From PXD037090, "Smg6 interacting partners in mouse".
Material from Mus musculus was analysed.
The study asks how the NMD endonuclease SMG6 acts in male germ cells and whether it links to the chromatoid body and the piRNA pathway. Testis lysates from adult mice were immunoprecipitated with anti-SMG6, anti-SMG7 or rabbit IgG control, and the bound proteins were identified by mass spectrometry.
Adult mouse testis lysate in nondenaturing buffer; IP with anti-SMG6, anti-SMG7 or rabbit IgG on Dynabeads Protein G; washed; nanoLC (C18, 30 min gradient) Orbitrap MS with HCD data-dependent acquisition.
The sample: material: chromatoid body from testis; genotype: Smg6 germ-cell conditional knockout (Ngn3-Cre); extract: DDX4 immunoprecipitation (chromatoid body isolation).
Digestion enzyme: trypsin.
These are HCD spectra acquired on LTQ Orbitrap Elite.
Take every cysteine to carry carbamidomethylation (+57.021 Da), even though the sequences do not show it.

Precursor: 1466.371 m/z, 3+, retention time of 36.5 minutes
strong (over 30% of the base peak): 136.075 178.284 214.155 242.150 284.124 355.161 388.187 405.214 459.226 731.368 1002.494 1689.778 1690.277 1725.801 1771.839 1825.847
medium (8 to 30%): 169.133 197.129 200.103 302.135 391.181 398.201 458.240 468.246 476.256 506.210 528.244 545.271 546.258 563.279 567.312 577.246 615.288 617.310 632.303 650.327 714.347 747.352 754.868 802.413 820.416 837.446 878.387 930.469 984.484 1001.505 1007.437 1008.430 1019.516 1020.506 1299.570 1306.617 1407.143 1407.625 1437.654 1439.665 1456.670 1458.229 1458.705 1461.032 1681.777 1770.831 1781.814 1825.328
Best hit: QLYASSVAQAPEQIVTLYEDEQYPVHMSLVEMGLADKDE
ID confidence: 0.90
Other possibilities: none found
Bond coverage: 16 of 38
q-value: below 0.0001
Fragment assignments: 136.075 -> Y immonium; 169.133 -> PV-CO internal; 197.129 -> PV internal; 200.103 -> AQ internal; 214.155 -> a2; 242.150 -> b2; 355.161 -> PEQ internal; 388.187 -> b3-NH3; 391.181 -> y3; 405.214 -> b3; 458.240 -> b4-H2O; 459.226 -> b4-NH3; 468.246 -> PEQI internal; 476.256 -> b4; 506.210 -> y4; 545.271 -> b5-H2O; 546.258 -> b5-NH3; 563.279 -> b5; 567.312 -> PEQIV internal; 577.246 -> y5; 632.303 -> b6-H2O; 731.368 -> b7-H2O; 747.352 -> y7; 802.413 -> b8-H2O; 820.416 -> b8; 878.387 -> y8; 930.469 -> b9-H2O; 1001.505 -> b10-H2O; 1002.494 -> b10-NH3; 1007.437 -> y9; 1019.516 -> b10; 1299.570 -> y22 2+; 1306.617 -> y12; 1437.654 -> y13; 1689.778 -> y29 2+; 1690.277 -> y29 2+ isotope; 1770.831 -> y16; 1825.847 -> b32 2+